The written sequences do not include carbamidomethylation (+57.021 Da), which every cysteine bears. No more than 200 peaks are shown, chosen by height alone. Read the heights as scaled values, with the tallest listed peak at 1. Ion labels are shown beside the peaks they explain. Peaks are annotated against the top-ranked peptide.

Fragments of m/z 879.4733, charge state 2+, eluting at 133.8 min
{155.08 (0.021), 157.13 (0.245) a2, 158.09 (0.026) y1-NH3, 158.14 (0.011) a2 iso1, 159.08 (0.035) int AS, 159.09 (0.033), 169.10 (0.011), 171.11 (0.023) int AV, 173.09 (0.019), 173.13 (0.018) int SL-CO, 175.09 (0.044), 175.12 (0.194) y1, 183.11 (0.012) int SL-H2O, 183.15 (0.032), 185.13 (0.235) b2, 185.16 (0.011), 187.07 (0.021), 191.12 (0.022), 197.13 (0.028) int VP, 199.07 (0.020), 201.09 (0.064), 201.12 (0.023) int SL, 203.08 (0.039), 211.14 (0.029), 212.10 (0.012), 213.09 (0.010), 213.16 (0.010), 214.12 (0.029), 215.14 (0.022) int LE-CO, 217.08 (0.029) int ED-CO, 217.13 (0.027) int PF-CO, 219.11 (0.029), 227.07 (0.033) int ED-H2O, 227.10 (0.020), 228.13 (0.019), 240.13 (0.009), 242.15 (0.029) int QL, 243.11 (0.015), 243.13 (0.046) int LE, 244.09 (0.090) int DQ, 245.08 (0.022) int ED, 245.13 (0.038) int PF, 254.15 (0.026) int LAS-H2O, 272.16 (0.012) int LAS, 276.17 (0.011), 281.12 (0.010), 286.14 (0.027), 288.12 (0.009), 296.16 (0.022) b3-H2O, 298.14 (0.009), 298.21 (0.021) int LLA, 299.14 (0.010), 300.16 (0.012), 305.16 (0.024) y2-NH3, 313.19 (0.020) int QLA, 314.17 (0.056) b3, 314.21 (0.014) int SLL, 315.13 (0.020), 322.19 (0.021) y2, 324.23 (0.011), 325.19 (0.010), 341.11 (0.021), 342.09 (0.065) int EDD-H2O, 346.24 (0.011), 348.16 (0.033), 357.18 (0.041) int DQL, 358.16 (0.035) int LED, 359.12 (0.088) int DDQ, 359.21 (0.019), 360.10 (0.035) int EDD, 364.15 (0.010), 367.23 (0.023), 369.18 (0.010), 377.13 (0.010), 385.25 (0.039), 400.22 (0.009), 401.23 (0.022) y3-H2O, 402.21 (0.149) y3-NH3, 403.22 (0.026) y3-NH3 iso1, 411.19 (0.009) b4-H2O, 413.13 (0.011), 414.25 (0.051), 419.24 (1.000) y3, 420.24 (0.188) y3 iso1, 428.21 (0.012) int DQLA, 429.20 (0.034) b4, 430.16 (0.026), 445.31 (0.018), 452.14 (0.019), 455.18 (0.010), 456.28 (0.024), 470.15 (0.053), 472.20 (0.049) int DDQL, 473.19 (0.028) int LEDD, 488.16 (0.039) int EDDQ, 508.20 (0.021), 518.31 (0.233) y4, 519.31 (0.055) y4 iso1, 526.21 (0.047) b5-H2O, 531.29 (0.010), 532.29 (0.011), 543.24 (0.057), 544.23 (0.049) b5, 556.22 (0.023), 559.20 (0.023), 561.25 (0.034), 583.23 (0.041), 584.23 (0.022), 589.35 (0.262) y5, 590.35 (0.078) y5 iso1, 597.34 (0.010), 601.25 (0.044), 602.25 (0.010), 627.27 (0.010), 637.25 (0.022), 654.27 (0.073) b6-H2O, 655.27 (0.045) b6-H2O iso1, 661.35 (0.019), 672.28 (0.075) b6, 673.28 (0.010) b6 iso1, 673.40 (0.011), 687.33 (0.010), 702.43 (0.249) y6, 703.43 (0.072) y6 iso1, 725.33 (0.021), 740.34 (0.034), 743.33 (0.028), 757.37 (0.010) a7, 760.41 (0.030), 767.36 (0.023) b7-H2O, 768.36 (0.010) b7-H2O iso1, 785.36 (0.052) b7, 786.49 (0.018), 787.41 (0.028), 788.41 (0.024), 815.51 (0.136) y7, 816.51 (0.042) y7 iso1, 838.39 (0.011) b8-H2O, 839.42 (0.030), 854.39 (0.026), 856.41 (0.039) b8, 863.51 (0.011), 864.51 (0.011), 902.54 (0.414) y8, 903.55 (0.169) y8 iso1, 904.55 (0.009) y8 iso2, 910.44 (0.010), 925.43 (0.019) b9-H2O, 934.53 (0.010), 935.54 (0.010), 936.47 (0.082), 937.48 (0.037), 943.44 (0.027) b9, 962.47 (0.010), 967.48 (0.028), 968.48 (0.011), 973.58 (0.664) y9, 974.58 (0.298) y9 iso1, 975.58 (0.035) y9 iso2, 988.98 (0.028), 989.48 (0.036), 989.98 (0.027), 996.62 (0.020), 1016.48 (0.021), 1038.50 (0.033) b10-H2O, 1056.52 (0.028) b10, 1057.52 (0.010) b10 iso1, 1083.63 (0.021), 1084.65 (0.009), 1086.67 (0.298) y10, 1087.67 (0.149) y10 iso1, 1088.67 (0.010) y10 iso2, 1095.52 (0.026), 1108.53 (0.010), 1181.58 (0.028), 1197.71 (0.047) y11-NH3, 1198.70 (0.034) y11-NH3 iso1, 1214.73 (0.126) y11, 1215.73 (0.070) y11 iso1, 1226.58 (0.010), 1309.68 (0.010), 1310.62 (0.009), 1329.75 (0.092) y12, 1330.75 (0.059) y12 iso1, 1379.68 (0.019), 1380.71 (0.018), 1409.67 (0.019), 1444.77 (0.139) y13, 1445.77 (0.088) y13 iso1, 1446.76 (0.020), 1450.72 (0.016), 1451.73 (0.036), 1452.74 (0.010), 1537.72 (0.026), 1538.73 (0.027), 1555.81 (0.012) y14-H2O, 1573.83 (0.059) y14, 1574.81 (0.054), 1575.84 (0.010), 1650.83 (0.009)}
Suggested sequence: ALEDDQLASLLAVPFR
Reliability: 99%
Not ruled out: n/a
Protein's organism: Ruegeria pomeroyi | Measured neutral mass: 1756.932 Da | Order not fixed by the main ion series: A1-L2

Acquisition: Species in the dataset: Alteromonas macleodii and Ruegeria pomeroyi DSS-3. Experimental condition: strain: DSS-3; material: cells; medium: glucose + acetate. The digesting enzyme was trypsin. What were the spectra measured on? Orbitrap Fusion.